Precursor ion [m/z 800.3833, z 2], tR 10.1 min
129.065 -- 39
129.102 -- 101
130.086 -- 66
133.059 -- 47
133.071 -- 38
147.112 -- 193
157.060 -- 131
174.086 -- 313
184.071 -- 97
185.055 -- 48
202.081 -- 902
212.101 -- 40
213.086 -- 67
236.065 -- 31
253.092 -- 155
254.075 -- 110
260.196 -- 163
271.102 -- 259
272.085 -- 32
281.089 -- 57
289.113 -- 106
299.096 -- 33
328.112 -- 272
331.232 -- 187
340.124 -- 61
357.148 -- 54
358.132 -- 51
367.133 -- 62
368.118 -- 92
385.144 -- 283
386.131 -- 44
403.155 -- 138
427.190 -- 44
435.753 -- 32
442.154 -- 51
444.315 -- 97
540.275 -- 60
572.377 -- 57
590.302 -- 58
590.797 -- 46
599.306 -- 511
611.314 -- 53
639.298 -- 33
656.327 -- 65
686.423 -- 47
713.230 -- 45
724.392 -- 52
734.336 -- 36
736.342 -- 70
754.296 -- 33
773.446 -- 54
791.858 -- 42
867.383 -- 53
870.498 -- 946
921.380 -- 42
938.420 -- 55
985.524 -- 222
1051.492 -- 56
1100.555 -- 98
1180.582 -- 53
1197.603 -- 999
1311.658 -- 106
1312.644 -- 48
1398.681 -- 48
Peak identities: {"y1 +K": 147.112, "y2 +L": 260.196, "y3 +A": 331.232, "y4 +L": 444.315, "y5 +Q": 572.377, "y6 +N": 686.423, "y7 +S": 773.446, "y8 +P": 870.498, "y8++": 435.753, "y9 +D": 985.524, "y10 +D": 1100.555, "y11 +P": 1197.603, "y11++": 599.306, "y12 +N": 1311.658, "y12++": 656.327, "y13 +S": 1398.681, "b2 +NS": 202.081, "b3 +S": 289.113, "b4 +N": 403.155, "y1-H2O": 129.102, "y1-NH3": 130.086, "y11-NH3": 1180.582, "y11-H2O++": 590.302, "y11-NH3++": 590.797, "b2-H2O": 184.071, "b2-NH3": 185.055, "b3-H2O": 271.102, "b3-NH3": 272.085, "b4-H2O": 385.144, "b4-NH3": 386.131, "b7-NH3": 713.230, "a2": 174.086, "internal-NP": 212.101, "internal-PD": 213.086, "internal-PDD": 328.112, "internal-PSNQ": 427.190, "internal-NPDD": 442.154, "internal-PSNQL": 540.275, "internal-PSNQLA": 611.314}
Candidates, best first:
1. NSSNPDDPSNQLALK	secure, 99%
Modified residues: none | Formula: C65H106N20O27 | Calculated monoisotopic mass: 1598.7536 Da | Explained intensity: 83% | Backbone bonds with an ion: 13 of 14 | Source protein: Aminotransferase class I/classII domain-containing protein (DDB_G0282867, Q54RW8) | Order not fixed by the main ion series: N1-S2

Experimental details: Organisms in this study: Dictyostelium discoideum and Salmonella enterica subsp. enterica serovar Typhimurium str. 14028S. The study asks how the Salmonella Typhimurium effectors SopB and SifA remodel the Salmonella-containing vacuole in the amoeba Dictyostelium discoideum. Fractions enriched in the vacuoles were isolated from amoebae infected with wild-type, sopB or sifA bacteria and analysed by gel-fractionated shotgun proteomics. Sample details: fraction: gel slice 7. For digestion, trypsin was used. Instrument = Q Exactive; fragmentation = HCD.